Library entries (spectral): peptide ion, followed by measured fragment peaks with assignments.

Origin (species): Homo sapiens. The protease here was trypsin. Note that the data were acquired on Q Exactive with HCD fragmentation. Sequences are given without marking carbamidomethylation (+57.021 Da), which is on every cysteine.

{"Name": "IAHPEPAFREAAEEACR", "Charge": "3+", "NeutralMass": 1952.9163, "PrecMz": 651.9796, "m_z": [102.055,110.071,120.081,129.102,130.086,136.076,138.066,147.113,157.133,166.061,169.097,175.119,199.107,209.103,227.103,235.119,237.134,278.197,280.129,304.177,322.187,351.166,406.186,535.228,544.919,561.278,584.602,590.605,644.322,695.313,703.826,768.347,776.377,808.361,816.873,840.376,885.403,935.388,1186.527,1227.562], "ab": [2,33,2,10,2,2,1,3,2,2,2,4,2,5,2,2,2,2,2,4,20,2,2,2,2,2,8,15,1,2,24,5,2,3,100,4,4,1,3,2], "ann": ["Imm-E","Imm-H","Imm-F","","","","","","a2","","int PA","y1","int PE-CO","int AH","int PE","int HP","","","","b3-H2O","b3","","y3","y4","y14(3+)","","","y15(3+)","","y12-NH3(2+)","y12(2+)","y13(2+)","","y14-NH3(2+)","y14(2+)","","y15(2+)","y8","",""]}
Probability: 0.99

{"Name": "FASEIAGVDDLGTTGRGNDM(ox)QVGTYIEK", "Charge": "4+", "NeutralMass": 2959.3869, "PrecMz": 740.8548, "m_z": [120.081,129.102,130.086,136.076,147.113,157.097,185.165,191.118,217.082,219.113,258.145,276.155,330.165,389.239,401.202,417.176,435.188,458.187,520.277,530.261,548.272,552.300,619.307,676.328,710.371,759.334,775.401,792.376,809.440,842.899,861.427,880.930,889.935,893.424,912.929,921.934,1005.450,1064.013,1084.516,1093.504], "ab": [100,68,14,22,28,13,15,48,29,42,24,31,20,21,16,20,27,18,17,15,19,14,14,22,95,13,18,20,26,25,13,13,46,30,35,94,32,19,16,13], "ann": ["Imm-F","y1-H2O","y1-NH3","Imm-Y","y1","int GV","","a2","int SE","b2","y2-H2O","y2","int SEI","y3","int ASEI","b4-H2O","b4","","a5","b5-H2O","b5","y4","b6","b7","y6","","b8","y14(2+)","y7","y15(2+)","y16-CH4SO(2+)","","y17-CH4SO(2+)","y16(2+)","y17-H2O(2+)","y17(2+)","b10","","","y20(2+)"]}
Probability: 0.99

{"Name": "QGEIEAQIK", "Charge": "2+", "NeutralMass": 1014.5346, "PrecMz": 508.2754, "m_z": [101.071,102.055,110.071,129.102,130.086,147.113,168.077,169.061,175.119,187.144,197.128,200.103,215.139,243.134,260.197,297.119,298.103,310.212,329.145,365.181,371.228,383.192,444.224,459.292,499.268,539.246,570.324,588.334,599.375,610.282,674.344,687.304,701.417,705.313,738.340,753.319,787.429,815.449,830.460,887.480], "ab": [13,15,7,100,19,29,8,8,12,14,12,7,10,8,15,7,10,7,10,9,8,8,10,29,34,9,12,43,11,8,9,7,17,8,22,7,25,13,7,9], "ann": ["a1","Imm-E","","y1-H2O","y1-NH3","y1","b2-H2O","b2-NH3","","","","int AQ","int EI-CO","int EI","y2","b3-H2O","b3-NH3","","int EAQ","","y3-NH3","","","y4","prec-H2O(2+)","b5-H2O","y5-H2O","y5","","b6-H2O","","","y6","","b7-H2O","","","","y7","y8"]}
Probability: 0.99

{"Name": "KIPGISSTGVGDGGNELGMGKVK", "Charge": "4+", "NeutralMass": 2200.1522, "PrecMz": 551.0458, "m_z": [102.055,110.071,120.081,127.050,129.102,130.086,147.113,155.081,157.097,173.056,186.123,197.165,242.186,246.181,268.165,337.187,355.197,396.260,431.297,473.253,481.349,509.343,545.288,562.338,602.803,619.358,622.306,631.312,665.396,680.846,709.356,732.441,759.881,841.476,861.488,975.526,1032.547,1089.569,1115.511,1261.618], "ab": [8,5,6,6,100,9,17,10,8,6,12,5,9,12,17,10,13,12,17,7,6,11,26,8,7,60,6,53,7,11,20,33,6,18,9,7,6,10,5,14], "ann": ["Imm-E","","","","y1-H2O","y1-NH3","y1","int PG","int GV","int GD","int GK","","b2","y2","int IPG","","int PGIS","b4","y4","","a5","b5","y11(2+)","y5","y12(2+)","y6","y13-H2O(2+)","y13(2+)","b7-H2O","y14(2+)","y15(2+)","y7","y16(2+)","b9","y8","y9","y10","y11","","y13"]}
Probability: 0.99

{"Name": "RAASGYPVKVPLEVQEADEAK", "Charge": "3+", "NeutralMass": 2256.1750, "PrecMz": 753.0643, "m_z": [110.071,120.081,129.102,130.086,147.113,175.119,183.149,185.165,211.144,218.150,249.123,340.187,352.179,355.063,501.298,506.290,515.295,533.258,606.298,614.804,662.299,774.423,790.353,795.361,802.418,819.445,869.365,882.417,889.424,930.514,937.466,938.467,990.424,1001.588,1018.465,1029.583,1131.548,1150.618,1228.604,1327.672], "ab": [6,8,78,7,11,7,15,9,6,6,7,8,8,14,6,19,50,7,43,24,7,19,7,8,75,14,6,6,15,26,6,7,7,18,20,27,14,12,100,12], "ann": ["","","y1-H2O","y1-NH3","y1","","int PL-CO","","int PL","y2","","int PLE","b7(2+)","","","b10-H2O(2+)","b10(2+)","y5","b6","y11(2+)","y6","a8","y7","","b8","","","","y8","b9","","","","a10","y9","b10","y10","","y11","y12"]}
Probability: 0.99

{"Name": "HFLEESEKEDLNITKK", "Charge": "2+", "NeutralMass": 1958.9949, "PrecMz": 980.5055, "m_z": [108.943,108.998,110.071,129.102,230.150,257.139,275.207,285.134,376.255,380.208,398.218,489.339,527.260,603.382,656.302,716.464,736.336,792.878,831.491,838.440,843.402,872.376,907.451,911.972,916.459,960.538,971.497,1000.471,1088.631,1217.676,1244.540,1304.705,1357.624,1433.746,1471.671,1562.788,1584.750,1675.873,1685.798,1822.942], "ab": [15,12,43,30,18,53,19,100,29,32,17,8,25,12,21,25,8,11,11,19,9,16,17,33,12,16,43,11,17,9,25,26,9,22,13,28,22,54,9,8], "ann": ["","","Imm-H","y1-H2O","int TK","a2","y2","b2","y3","b3-H2O","b3","y4","b4","y5","b5","y6","b12(2+)","b13(2+)","y7","y14(2+)","b14(2+)","b7","b15(2+)","y15(2+)","","y8","prec-H2O(2+)","b8","y9","y10","b10","y11","b11","y12","b12","y13","b13","y14","b14","y15"]}
Probability: 0.99